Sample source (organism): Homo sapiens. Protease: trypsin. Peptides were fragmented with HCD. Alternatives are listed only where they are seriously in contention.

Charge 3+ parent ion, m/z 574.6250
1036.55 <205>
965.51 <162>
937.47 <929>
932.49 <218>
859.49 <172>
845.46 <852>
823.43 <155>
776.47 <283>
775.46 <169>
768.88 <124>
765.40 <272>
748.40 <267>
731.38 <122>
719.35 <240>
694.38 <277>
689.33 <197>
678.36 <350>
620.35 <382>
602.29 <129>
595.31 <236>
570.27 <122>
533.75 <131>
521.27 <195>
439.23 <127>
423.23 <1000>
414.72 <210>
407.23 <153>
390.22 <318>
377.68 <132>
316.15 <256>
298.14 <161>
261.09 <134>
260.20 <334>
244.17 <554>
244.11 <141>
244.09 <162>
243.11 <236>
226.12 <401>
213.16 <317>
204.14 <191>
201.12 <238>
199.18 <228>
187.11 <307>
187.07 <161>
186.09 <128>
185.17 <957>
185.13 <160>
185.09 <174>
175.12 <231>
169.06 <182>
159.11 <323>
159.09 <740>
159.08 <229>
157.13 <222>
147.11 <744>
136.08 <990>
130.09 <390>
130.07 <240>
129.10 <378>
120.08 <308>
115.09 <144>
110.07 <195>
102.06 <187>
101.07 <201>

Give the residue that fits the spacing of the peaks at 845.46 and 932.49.
Subtraction gives 87.03, which matches the residue mass of serine (S) (87.03).

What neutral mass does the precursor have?
1720.853 Da, obtained as 3 × (m/z − 1.00728).

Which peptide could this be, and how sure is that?
VSGWGTTTSPQVNYPK
ID confidence: 99%

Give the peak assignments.
mz,ion
423.23,y7++
136.08,imm(Y)
845.46,y7+
147.11,y1+
159.09,imm(W)
244.17,y2+
226.12,b3-H2O+
130.09,y1-NH3+
620.35,y5+
129.10,y1-H2O+
159.11,a2+
187.11,b2+
748.40,y6+
159.08,int GT
932.49,y8+
414.72,y7-NH3++
101.07,imm(Q)
689.33,b7+
521.27,y4+
185.09,int SP
407.23,y3+
244.11,int GW
439.23,int PQVN
731.38,y6-NH3+
570.27,b6-H2O+

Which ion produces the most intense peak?
The peak at m/z 423.23 is y7++: the last 7 residues (PQVNYPK), charge 2+.